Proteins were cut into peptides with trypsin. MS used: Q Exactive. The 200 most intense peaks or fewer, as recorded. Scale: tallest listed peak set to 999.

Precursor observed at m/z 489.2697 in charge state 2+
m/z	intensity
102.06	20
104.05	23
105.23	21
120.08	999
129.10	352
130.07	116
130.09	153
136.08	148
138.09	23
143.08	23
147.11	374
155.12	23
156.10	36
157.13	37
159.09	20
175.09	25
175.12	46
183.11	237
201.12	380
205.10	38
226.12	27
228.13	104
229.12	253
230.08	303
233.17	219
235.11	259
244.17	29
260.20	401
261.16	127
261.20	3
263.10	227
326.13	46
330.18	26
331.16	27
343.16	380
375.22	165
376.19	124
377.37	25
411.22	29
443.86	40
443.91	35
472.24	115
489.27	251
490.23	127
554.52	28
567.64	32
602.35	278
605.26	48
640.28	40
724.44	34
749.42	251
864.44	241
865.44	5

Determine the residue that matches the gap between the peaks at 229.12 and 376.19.
Gap: 147.07 | Match: phenylalanine (F) | Residue mass: 147.07

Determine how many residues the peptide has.
Its length is 8 residues.

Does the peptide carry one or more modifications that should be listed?
No, there is none to report.

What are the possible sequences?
{"IDFLNDLK": "very strong, 99%"}

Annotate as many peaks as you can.
120.08 Imm-F
260.20 y2
201.12 a2
343.16 internal LND
147.11 y1
129.10 y1-H2O
230.08 internal ND
602.35 y5
235.11 internal DF-CO
229.12 b2
489.27 prec++
749.42 y6
864.44 y7
263.10 internal DF
233.17 internal FL-CO
375.22 y3
130.09 y1-NH3
261.16 internal FL
490.23 internal DFLN
376.19 b3
472.24 y4-NH3
228.13 internal LN
865.44 y7 isotope
261.20 y2 isotope

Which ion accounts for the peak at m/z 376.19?
m/z 376.19 represents b3, namely the first 3 residues (IDF), charge 1+.

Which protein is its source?
ATPase, AAA family (TPHV1_10103, A0A0B7GTY6, Treponema phagedenis), residues 218 to 225.

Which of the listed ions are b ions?
b2 and b3.

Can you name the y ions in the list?
y1, y2, y3, y5, y6 and y7.